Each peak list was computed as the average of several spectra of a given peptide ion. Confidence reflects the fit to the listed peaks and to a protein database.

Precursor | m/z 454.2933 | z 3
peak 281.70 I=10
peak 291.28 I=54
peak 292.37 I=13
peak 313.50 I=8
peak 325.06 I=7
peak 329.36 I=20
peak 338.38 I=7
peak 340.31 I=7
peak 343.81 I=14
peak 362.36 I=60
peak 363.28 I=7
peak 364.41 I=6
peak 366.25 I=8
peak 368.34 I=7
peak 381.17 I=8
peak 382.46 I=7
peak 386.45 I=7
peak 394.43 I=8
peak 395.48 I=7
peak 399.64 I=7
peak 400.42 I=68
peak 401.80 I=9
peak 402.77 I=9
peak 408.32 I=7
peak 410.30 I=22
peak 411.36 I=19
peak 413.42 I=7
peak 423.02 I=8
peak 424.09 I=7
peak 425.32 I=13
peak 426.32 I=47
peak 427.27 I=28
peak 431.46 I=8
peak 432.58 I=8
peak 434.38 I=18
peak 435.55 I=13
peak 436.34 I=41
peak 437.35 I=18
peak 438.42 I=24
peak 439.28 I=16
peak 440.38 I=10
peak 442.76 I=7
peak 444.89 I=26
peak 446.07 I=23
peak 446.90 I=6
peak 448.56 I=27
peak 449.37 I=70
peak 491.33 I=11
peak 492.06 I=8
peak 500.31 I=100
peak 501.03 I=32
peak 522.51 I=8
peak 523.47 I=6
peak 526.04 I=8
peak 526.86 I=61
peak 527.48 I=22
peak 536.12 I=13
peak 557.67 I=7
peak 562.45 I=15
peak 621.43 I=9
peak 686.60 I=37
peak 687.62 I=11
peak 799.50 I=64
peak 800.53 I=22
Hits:
1. [iTRAQ4plex]-SLLVELISAK[iTRAQ4plex], confident, 99%
Modified residues: an iTRAQ 4-plex tag on the N-terminus and an iTRAQ 4-plex tag on K10
Chemical formula: C57[13C]6H113N13[15N]2O17
Theoretical neutral mass: 1359.8581 Da
Matched intensity: 48%
Bond coverage: 6 of 9
Protein match: Lipoxygenase 2, chloroplastic (LOX2, P38418)
Position in protein: 105-114
Residues whose order the peaks leave open: S1-V4
Ion assignments:
mz,ion
291.28,y1
362.36,y2
449.37,y3
562.45,y4
338.38,y5^2+
402.77,y6^2+
686.60,b5
343.81,b5^2+
799.50,b6
400.42,b6^2+
500.31,b8^2+
536.12,b9^2+
526.86,b9-H2O^2+
363.28,y2 13C
687.62,b5 13C
800.53,b6 13C

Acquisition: The sample was obtained from Arabidopsis thaliana. Fragmented using CID. Expect fragment mass errors of up to 0.5 m/z.